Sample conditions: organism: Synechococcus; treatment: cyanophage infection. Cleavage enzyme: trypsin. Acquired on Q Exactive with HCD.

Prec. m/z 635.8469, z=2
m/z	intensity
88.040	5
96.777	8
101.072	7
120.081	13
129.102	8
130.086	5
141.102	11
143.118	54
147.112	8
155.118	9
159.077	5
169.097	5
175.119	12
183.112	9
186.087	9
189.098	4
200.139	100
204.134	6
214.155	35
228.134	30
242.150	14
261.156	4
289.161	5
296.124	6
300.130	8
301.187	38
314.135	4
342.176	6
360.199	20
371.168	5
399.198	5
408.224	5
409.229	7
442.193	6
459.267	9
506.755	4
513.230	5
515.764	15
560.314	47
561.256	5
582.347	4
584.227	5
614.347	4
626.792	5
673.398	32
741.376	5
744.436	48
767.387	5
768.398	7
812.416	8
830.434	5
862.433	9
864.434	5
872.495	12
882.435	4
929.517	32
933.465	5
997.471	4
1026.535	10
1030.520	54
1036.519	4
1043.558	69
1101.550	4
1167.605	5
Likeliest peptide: NINGQAITVANR
Posterior probability: 99%
PTMs: none
Elemental formula: C52H91N19O18
Explained intensity: 51%
Cleavages seen: 10 of 11
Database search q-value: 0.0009
Neutral mass: 1269.679 Da
Cleavage: one end was not made by the enzyme
Identified fragments:
175.119 y1 +R
289.161 y2 +N
360.199 y3 +A
459.267 y4 +V
560.314 y5 +T
673.398 y6 +I
744.436 y7 +A
872.495 y8 +Q
929.517 y9 +G
1043.558 y10 +N
228.134 b2 +NI
342.176 b3 +N
399.198 b4 +G
1026.535 y10-NH3
200.139 a2
186.087 internal GQ
300.130 internal NGQ
371.168 internal NGQA
101.072 immonium Q